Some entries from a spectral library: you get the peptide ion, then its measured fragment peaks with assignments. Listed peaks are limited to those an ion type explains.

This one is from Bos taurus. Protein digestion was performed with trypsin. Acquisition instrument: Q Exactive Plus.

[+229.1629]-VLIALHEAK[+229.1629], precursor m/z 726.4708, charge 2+
110.071 | 41.8 = imm. H
230.170 | 100.0 = intact tag
267.109 | 3.6 = internal-HE
301.243 | 24.2 = a1
329.238 | 46.5 = b1
376.275 | 29.2 = y1
414.330 | 3.8 = a2
442.322 | 43.8 = b2
447.312 | 30.2 = y2
527.415 | 4.9 = a3
555.407 | 31.6 = b3
576.355 | 19.8 = y3
626.443 | 36.0 = b4
713.413 | 28.0 = y4
739.523 | 20.9 = b5
826.493 | 11.7 = y5
876.591 | 6.3 = b6
897.537 | 19.6 = y6
1010.620 | 12.4 = y7
1123.702 | 10.5 = y8
Certainty: 99%

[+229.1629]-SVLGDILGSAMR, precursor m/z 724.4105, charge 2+
112.087 | 8.8 = imm. R-NH3
158.092 | 8.7 = y1-NH3
175.119 | 37.8 = y1
230.170 | 100.0 = intact tag
289.206 | 8.8 = a1
317.202 | 28.8 = b1
388.274 | 11.5 = a2
416.271 | 20.6 = b2
529.353 | 9.6 = b3
701.402 | 44.0 = b5
747.418 | 27.6 = y7
814.477 | 16.2 = b6
919.456 | 11.4 = y9
1032.538 | 9.6 = y10
Certainty: 99%

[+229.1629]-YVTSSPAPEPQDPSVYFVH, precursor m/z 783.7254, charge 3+
110.072 | 56.7 = imm. H
120.081 | 17.2 = imm. F
136.076 | 26.9 = imm. Y
156.077 | 100.0 = y1
169.097 | 12.7 = internal-PA
185.092 | 13.4 = internal-SP
199.107 | 38.0 = internal-PE-CO
226.118 | 34.1 = internal-PQ
227.102 | 37.8 = internal-PE
230.170 | 70.0 = intact tag
255.145 | 27.0 = y2
266.150 | 18.0 = internal-PAP
284.161 | 15.6 = internal-PSV
341.145 | 67.4 = internal-PQD
393.233 | 44.5 = b1
492.302 | 37.1 = b2
565.275 | 16.6 = y4
593.350 | 25.5 = b3
594.789 | 15.9 = y10++
662.370 | 18.7 = b4-H2O
680.382 | 30.2 = b4
739.418 | 19.4 = a5
749.402 | 50.0 = b5-H2O
767.412 | 61.4 = b5
848.428 | 30.6 = y7
864.465 | 77.7 = b6
907.505 | 14.5 = a7
935.503 | 49.4 = b7
Certainty: 99%